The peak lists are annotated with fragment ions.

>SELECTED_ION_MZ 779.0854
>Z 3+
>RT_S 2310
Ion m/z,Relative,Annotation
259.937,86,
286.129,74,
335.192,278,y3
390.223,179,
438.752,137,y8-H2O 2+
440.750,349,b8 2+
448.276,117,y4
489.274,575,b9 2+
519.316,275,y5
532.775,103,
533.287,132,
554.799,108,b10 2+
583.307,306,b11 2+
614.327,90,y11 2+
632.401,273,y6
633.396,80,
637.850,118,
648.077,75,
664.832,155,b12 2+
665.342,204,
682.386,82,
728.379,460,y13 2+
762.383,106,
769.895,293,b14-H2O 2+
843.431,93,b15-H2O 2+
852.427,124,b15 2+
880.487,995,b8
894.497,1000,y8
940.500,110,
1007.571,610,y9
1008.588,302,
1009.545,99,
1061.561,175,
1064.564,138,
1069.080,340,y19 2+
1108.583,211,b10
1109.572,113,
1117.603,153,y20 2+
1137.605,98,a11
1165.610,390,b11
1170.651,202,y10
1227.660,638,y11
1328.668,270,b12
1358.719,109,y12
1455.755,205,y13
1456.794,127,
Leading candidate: TPSLRPVEPMGYLDFLALTSK (prob. 0.99)
Modifications: none | Formula: C107H171N25O31S | Theoretical neutral mass: 2334.2294 Da | Matched intensity: 79% | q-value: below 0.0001 | From protein: UDP-N-acetylglucosamine 2-epimerase (MXAN_1101, Q1DDB2) | Position in protein: 257-277 | Precursor neutral mass: 2334.234 Da | Residues the ladder does not order: S3-E8, D14-F15, T19-K21

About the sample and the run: The analysed material came from Myxococcus xanthus DK 1622. Sample details: strain: DK1622 background; material: cells. enzyme=trypsin. Acquisition details: instrument Orbitrap Exploris 480, fragmentation HCD.